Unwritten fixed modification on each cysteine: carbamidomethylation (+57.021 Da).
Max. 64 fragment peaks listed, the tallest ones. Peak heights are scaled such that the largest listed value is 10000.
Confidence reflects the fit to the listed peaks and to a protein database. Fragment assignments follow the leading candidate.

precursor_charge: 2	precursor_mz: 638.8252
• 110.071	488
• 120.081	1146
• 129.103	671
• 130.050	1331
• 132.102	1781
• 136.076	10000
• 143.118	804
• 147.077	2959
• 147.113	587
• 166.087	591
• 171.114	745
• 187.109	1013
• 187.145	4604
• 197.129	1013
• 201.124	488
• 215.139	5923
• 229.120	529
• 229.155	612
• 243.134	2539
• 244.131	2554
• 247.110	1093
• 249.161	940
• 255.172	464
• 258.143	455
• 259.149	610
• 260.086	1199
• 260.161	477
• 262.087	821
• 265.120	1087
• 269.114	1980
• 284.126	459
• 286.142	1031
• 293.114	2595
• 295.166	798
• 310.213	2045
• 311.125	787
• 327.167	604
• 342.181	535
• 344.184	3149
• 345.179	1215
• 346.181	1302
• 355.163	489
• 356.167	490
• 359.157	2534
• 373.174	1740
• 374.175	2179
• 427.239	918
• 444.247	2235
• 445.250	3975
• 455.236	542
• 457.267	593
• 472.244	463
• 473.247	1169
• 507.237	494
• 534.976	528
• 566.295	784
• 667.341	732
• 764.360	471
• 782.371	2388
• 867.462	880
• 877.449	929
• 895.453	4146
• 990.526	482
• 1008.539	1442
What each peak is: 136.076 is immonium Y; 895.453 is b8; 782.371 is b7; 269.114 is y2; 1008.539 is b9; 877.449 is b8-H2O; 867.462 is a8; 566.295 is b5; 667.341 is b6; 229.120 is b2; 110.071 is immonium H; 201.124 is a2; 990.526 is b9-H2O; 764.360 is b7-H2O
Match: IDTVHTDLIYS
Match probability: 99%
Formula: C57H89N13O20
Calculated mass: 1275.6347 Da
Error: +0.9 ppm
Bond coverage: 6 of 10
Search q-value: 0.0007
Observed mass: 1275.636 Da
Termini: one end was not made by the enzyme

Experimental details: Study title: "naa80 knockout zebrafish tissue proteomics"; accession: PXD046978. In terms of species, the sample is from Danio rerio. Recorded for this sample: material: gut; genotype: wild type. Proteins were cut into peptides with trypsin. The peptide ions were fragmented by HCD; the mass spectrometer was Orbitrap Exploris 480.